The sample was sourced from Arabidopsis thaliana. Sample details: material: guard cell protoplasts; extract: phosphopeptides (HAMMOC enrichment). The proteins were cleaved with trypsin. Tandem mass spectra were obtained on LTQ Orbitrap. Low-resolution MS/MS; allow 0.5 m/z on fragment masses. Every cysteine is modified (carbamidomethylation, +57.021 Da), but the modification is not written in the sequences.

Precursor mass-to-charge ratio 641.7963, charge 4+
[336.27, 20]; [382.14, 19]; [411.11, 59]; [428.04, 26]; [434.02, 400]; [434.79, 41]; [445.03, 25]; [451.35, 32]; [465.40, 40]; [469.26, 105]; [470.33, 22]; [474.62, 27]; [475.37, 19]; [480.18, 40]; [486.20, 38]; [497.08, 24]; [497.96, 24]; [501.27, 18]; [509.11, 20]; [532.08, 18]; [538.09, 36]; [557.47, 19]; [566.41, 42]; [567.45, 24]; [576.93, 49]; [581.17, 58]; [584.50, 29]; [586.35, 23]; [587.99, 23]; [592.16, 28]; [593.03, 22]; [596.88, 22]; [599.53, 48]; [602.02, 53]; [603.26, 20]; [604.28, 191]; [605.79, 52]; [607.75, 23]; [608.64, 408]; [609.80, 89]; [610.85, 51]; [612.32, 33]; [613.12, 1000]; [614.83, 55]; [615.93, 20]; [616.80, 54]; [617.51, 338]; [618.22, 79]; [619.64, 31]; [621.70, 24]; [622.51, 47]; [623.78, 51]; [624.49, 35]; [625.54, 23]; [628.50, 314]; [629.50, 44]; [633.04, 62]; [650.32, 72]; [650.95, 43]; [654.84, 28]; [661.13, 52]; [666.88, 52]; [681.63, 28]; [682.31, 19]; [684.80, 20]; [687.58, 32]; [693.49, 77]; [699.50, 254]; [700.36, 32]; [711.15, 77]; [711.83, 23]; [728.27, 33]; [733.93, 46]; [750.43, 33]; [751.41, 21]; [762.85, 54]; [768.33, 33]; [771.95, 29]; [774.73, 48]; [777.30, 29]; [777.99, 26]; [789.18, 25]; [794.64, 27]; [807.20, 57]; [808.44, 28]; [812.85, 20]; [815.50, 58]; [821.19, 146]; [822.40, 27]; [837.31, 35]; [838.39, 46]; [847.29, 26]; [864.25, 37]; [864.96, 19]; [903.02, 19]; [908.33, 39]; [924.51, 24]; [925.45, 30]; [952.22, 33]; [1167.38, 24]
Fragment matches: 434.02 y13^3; 699.50 y21^3; 469.26 b4; 566.41 b5; 750.43 b7; 837.31 b8; 924.51 b9; 584.50 b12-98^2; 821.19 y16^2 or y9; 617.51 prec-98^4; 470.33 b4 iso1; 751.41 b7 iso1
Peptide call: KPQDPPSSSSSS[Phospho]PPRKPSGDGSSSK - 90%; alternatively KPQDPPSSSSS[Phospho]SPPRKPSGDGSSSK - 10%
Localization is not certain.
Modifications: phosphorylation on S12
Molecular formula: C101H167N32O44P
Bond coverage: 6 of 24
Measured neutral mass: 2563.156 Da